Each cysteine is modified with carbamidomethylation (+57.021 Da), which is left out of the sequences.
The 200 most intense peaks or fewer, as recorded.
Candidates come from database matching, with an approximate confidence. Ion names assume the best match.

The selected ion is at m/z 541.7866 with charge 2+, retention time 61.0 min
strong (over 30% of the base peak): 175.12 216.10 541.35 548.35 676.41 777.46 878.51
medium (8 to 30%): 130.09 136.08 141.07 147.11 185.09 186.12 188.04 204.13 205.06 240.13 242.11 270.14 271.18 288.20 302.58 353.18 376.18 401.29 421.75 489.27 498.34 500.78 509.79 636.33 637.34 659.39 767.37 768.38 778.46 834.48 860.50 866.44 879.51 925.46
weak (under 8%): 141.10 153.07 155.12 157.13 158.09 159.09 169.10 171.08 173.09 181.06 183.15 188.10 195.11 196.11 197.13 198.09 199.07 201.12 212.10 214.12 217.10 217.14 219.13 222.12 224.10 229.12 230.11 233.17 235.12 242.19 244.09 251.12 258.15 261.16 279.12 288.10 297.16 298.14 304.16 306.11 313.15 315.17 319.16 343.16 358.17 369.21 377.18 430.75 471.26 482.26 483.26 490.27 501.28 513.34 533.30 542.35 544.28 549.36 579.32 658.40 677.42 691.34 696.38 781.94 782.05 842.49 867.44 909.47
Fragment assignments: 175.12 [y1 +R]; 288.20 [y2 +L]; 401.29 [y3 +L]; 548.35 [y4 +F]; 676.41 [y5 +Q]; 777.46 [y6 +T]; 878.51 [y7 +T]; 205.06 [b2 +GM(ox)]; 306.11 [b3 +T]; 158.09 [y1-NH3]; 271.18 [y2-NH3]; 659.39 [y5-NH3]; 860.50 [y7-H2O]; 430.75 [y7-H2O++]; 141.07 [b2-CH4SO]; 242.11 [b3-CH4SO]; 288.10 [b3-H2O]; 343.16 [b4-CH4SO]; 509.79 [parent-CH4SO++]; 212.10 [internal-TQ-H2O]; 230.11 [internal-TQ]; 233.17 [internal-FL-CO]; 261.16 [internal-FL]; 377.18 [internal-TQF]; 490.27 [internal-TQFL]; 549.36 [y4 iso1]; 677.42 [y5 iso1]; 879.51 [y7 iso1]
Rank 1: GM(ox)TTQFLLR
Certainty: almost certain
Calculated monoisotopic mass: 1081.5590 Da
Precursor error: -0.3 ppm
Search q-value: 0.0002
Species: Cajanus cajan
Measured neutral mass: 1081.559 Da

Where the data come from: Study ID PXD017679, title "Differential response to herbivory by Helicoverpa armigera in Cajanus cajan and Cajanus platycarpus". Sample origin: Cajanus cajan. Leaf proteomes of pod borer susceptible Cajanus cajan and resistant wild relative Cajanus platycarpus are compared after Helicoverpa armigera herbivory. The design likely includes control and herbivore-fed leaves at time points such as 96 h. Conditions of this sample: material: leaf. Protease used: trypsin. Source instrument: Q Exactive HF.